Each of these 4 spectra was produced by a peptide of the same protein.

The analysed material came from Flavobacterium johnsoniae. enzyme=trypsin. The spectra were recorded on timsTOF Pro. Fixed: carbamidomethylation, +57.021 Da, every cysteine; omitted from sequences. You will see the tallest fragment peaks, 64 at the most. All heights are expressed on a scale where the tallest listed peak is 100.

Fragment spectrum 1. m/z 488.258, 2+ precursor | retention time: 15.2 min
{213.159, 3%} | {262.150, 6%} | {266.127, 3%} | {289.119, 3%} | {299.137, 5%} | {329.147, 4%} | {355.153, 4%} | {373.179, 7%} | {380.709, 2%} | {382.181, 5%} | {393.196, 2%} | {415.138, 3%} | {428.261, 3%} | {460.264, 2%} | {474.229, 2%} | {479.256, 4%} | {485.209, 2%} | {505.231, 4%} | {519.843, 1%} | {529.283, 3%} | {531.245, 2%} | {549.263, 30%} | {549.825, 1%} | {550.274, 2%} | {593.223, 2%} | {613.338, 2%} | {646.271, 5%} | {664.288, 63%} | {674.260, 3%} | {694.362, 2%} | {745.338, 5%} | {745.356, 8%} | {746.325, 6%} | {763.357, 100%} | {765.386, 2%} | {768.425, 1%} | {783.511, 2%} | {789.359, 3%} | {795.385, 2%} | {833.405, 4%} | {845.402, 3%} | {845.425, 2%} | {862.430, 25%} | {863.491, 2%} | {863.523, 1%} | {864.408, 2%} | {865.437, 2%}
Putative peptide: IVVDGTESR 99%
Labelled peaks: 213.16 = b2, 262.15 = y2, 266.13 = y5-H2O++, 373.18 = y3-H2O, 382.18 = y7++, 474.23 = y4-H2O, 479.26 = precursor-H2O++, 531.25 = y5-H2O, 549.26 = y5, 646.27 = y6-H2O, 664.29 = y6, 745.36 = y7-H2O, 746.33 = y7-NH3, 763.36 = y7, 845.40 = y8-NH3, 862.43 = y8

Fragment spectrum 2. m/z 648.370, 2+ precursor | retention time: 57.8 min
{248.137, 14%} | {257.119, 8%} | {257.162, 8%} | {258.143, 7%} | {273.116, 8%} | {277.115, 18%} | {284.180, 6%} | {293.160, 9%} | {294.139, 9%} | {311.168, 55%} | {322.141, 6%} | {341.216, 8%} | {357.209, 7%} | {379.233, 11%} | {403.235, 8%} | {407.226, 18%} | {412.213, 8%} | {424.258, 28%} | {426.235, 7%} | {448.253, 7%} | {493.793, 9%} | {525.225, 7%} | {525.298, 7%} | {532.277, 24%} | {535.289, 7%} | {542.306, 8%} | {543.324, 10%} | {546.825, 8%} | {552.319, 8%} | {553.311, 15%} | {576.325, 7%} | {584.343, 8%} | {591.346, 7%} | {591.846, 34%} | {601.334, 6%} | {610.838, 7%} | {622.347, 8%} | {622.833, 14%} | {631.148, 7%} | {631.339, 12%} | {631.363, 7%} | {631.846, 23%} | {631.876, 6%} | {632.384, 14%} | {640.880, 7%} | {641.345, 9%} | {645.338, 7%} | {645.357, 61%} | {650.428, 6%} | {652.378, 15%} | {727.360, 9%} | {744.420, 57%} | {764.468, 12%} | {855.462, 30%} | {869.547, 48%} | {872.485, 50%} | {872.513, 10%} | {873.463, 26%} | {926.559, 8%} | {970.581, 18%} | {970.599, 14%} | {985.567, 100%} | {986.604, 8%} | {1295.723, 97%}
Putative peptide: NPVIQVLEQQK 99%
Labelled peaks: 257.16 = y2-H2O, 258.14 = y2-NH3, 293.16 = b3-H2O, 311.17 = b3, 403.24 = y3, 407.23 = b4-NH3, 424.26 = b4, 532.28 = y4, 535.29 = b5-NH3, 552.32 = b5, 591.35 = y10++, 645.36 = y5, 650.43 = internal PVIQVL, 744.42 = y6, 764.47 = b7, 855.46 = y7-NH3, 872.49 = y7, 985.57 = y8

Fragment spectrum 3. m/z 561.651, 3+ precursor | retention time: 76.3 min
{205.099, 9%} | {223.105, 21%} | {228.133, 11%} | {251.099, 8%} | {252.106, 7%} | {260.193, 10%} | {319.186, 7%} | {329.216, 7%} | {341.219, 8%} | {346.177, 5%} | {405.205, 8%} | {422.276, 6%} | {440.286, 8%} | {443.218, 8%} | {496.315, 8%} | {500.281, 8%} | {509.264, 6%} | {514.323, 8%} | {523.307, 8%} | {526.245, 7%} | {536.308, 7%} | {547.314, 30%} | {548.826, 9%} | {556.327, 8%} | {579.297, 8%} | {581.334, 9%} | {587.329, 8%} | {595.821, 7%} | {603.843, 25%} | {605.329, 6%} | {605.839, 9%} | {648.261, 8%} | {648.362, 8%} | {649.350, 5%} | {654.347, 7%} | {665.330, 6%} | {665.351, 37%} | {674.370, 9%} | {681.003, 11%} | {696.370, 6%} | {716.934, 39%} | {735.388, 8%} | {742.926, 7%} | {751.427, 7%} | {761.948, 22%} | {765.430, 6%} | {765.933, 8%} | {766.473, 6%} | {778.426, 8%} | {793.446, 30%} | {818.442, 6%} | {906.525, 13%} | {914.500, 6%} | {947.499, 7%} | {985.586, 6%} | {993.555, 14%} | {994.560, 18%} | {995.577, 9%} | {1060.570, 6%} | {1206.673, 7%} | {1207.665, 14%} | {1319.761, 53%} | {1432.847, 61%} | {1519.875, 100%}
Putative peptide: YSLLNVSLKEFELK 99%
Labelled peaks: 223.11 = a2, 228.13 = internal LN, 251.10 = b2, 260.19 = y2, 329.22 = internal SLK, 341.22 = internal LLN, 346.18 = b3-H2O, 440.29 = internal LLNV, 536.31 = y4, 603.84 = y10++, 665.35 = y5, 716.93 = y12++, 751.43 = y13-H2O++, 793.45 = y6, 906.53 = y7, 993.56 = y8, 1206.67 = y10, 1319.76 = y11, 1432.85 = y12, 1519.88 = y13

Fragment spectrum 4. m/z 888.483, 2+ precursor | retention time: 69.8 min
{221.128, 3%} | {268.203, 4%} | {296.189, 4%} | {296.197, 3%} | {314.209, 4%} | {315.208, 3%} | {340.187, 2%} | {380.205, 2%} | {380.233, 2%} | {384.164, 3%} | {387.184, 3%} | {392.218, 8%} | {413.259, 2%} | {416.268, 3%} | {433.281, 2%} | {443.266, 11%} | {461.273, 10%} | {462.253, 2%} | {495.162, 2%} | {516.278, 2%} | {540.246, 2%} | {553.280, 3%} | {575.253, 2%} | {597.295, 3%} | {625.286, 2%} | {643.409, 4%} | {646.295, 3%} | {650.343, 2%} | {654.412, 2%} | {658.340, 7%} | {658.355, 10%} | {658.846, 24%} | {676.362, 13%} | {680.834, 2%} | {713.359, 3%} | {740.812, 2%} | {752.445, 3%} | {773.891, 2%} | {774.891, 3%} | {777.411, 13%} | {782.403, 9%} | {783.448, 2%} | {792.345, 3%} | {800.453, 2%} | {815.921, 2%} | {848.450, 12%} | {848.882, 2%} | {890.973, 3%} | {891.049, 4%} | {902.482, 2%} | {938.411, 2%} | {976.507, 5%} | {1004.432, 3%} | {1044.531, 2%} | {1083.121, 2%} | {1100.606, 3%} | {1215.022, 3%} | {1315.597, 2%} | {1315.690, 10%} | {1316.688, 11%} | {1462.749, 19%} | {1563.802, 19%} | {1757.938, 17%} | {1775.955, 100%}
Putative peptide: LVTFPIEQATGNISGTK 99%
Labelled peaks: 296.20 = b3-H2O, 314.21 = b3, 340.19 = internal PIE, 380.21 = y8-H2O++, 392.22 = y4, 433.28 = a4, 443.27 = b4-H2O, 461.27 = b4, 553.28 = y11++, 658.34 = y13++, 658.36 = y7-H2O, 676.36 = y7, 773.89 = y15-NH3++, 777.41 = y8, 782.40 = y15++, 800.45 = b7, 848.45 = y9, 976.51 = y10, 1100.61 = b10, 1315.69 = y13, 1316.69 = y13 isotope, 1462.75 = y14, 1563.80 = y15, 1775.96 = precursor

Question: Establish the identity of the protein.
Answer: Cobalt-zinc-cadmium resistance protein CzcA (SAMN05444388_1253, A0A1M6Y2J2).

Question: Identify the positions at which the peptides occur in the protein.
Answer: LVTFPIEQATGNISGTK (64-80), IVVDGTESR (968-976), YSLLNVSLKEFELK (1152-1165), NPVIQVLEQQK (1270-1280).

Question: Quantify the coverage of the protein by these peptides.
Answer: They cover 51 of 1446 residues (4%).